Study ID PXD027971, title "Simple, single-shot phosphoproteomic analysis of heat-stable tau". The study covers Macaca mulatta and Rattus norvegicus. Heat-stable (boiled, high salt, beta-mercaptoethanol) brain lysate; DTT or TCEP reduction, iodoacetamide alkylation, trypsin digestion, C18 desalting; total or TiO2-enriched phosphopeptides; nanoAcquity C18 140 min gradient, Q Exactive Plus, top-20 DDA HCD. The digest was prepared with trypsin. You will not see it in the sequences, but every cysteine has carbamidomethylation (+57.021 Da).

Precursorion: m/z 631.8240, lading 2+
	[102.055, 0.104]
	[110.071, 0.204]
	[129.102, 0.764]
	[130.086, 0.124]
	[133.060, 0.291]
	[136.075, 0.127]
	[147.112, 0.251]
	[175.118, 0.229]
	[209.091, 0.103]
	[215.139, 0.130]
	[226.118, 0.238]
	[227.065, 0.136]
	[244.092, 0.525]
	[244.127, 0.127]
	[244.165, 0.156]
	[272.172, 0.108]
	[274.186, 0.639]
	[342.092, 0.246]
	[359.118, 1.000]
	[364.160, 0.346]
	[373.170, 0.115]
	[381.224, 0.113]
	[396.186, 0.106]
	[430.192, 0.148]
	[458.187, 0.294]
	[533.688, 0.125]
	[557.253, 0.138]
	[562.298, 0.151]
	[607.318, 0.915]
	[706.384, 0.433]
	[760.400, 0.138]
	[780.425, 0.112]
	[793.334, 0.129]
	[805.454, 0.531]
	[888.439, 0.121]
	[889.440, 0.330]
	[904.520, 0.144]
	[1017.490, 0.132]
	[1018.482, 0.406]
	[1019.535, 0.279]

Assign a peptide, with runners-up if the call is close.
DQDVVVPEHPK (0.99)

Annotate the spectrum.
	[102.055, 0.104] [imm. E]
	[110.071, 0.204] [imm. H]
	[129.102, 0.764] [y1-H2O]
	[130.086, 0.124] [y1-NH3]
	[133.060, 0.291] [n/a]
	[136.075, 0.127] [n/a]
	[147.112, 0.251] [y1]
	[175.118, 0.229] [n/a]
	[209.091, 0.103] [n/a]
	[215.139, 0.130] [n/a]
	[226.118, 0.238] [n/a]
	[227.065, 0.136] [b2-NH3]
	[244.092, 0.525] [b2]
	[244.127, 0.127] [n/a]
	[244.165, 0.156] [y2]
	[272.172, 0.108] [n/a]
	[274.186, 0.639] [n/a]
	[342.092, 0.246] [b3-NH3]
	[359.118, 1.000] [b3]
	[364.160, 0.346] [int(PEH)]
	[373.170, 0.115] [n/a]
	[381.224, 0.113] [y3]
	[396.186, 0.106] [n/a]
	[430.192, 0.148] [a4]
	[458.187, 0.294] [b4]
	[533.688, 0.125] [n/a]
	[557.253, 0.138] [b5]
	[562.298, 0.151] [n/a]
	[607.318, 0.915] [y5]
	[706.384, 0.433] [y6]
	[760.400, 0.138] [n/a]
	[780.425, 0.112] [n/a]
	[793.334, 0.129] [n/a]
	[805.454, 0.531] [y7]
	[888.439, 0.121] [n/a]
	[889.440, 0.330] [n/a]
	[904.520, 0.144] [y8]
	[1017.490, 0.132] [n/a]
	[1018.482, 0.406] [n/a]
	[1019.535, 0.279] [n/a]

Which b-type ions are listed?
b2, b3, b4 and b5.

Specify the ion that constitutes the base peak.
The m/z 359.118 peak is b3, meaning the first 3 residues (DQD), charge 1+.